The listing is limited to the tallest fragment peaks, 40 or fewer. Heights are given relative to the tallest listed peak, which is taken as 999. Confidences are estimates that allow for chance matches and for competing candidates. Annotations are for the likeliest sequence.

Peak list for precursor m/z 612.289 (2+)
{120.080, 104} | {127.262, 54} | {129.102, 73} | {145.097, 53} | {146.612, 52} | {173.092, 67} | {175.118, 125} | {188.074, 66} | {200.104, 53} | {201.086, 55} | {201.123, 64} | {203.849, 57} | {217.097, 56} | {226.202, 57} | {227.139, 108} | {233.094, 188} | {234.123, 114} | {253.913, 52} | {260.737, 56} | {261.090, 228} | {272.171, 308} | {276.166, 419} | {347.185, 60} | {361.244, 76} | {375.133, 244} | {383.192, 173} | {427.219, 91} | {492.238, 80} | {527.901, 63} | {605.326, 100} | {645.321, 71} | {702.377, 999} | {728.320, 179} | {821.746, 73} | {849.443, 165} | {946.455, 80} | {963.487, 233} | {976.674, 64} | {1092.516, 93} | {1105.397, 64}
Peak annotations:
ion	m/z
y1	175.118
y2	276.166
y4	492.238
y5	605.326
y6	702.377
y7	849.443
y8	963.487
b2	261.090
b3	375.133
y8-17	946.455
a2	233.094
int(PITD)	427.219
imm(F)	120.080
Sequences that fit:
1. MENFPITDTR (confidence 99%)
Mods: none | Calculated monoisotopic mass: 1222.5652 Da | Bond coverage: 7 of 9 | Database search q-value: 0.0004 | Protein match: DNA-directed RNA polymerase subunit beta (rpoB, A5FIJ3) | Position in protein: 54-63 | Peptide ends: one end was not made by the enzyme | Stretches of unproven order: M1-E2, T7-D8

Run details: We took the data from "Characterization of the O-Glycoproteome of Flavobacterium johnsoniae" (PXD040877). The specimen is from Flavobacterium johnsoniae UW101. The study characterises the O-glycoproteome of the gliding Bacteroidota bacterium Flavobacterium johnsoniae, identifying glycosylation sites and the major glycan structure. Cells were fractionated into membrane (cell envelope), soluble and culture fluid fractions. Each fraction was separated by SDS-PAGE into 12 bands and analysed. Experimental condition: strain: UW101; extract: SDS-PAGE gel bands, trypsin digest. Digestion of the proteins employed trypsin. Note that the instrument was Orbitrap Fusion Lumos.